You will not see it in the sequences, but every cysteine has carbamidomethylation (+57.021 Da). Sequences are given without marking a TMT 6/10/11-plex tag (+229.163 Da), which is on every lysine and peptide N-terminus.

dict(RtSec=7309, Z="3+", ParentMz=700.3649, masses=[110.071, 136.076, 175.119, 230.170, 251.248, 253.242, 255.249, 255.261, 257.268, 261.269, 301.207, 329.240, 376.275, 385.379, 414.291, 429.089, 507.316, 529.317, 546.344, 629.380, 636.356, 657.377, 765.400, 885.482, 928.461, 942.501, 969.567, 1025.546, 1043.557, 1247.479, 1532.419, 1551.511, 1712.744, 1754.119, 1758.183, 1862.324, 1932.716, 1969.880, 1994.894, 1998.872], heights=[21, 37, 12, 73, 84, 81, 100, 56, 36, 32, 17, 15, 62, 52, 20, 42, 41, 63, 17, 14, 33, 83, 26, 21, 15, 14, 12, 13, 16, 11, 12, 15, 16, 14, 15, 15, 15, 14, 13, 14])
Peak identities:
- b(4), 657.377
- intact tag, 230.170
- b(3), 529.317
- y(1), 376.275
- y(2), 507.316
- imm(Y), 136.076
- y(3), 636.356
- y(4), 765.400
- b(6), 885.482
- b(2), 414.291
- b(1), 301.207
- b(8), 1043.557
- y(5), 928.461
- a(4), 629.380
- b(7), 942.501
- b(8)-H2O, 1025.546
Assignment: ALDQLDGTQYEEMK, 99%
Precursor error: +3.4 ppm
Backbone bonds with an ion: 12 of 13
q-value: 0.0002
Taxon: Cyprinodon variegatus
Observed mass: 2098.073 Da
Order not shown by the fragments: L5-D6

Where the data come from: Sample species: Cyprinodon variegatus. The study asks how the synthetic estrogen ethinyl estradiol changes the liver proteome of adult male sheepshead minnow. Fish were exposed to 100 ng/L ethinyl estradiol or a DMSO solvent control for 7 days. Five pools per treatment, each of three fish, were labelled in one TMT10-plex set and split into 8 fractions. Sample conditions: run type: fraction series; material: liver; sex: male; TMT mix: 5 ethinyl estradiol 100 ng/L pools and 5 solvent control (DMSO) pools; time: 7 days exposure. The proteins underwent trypsin digestion. Spectra from LTQ Orbitrap Elite.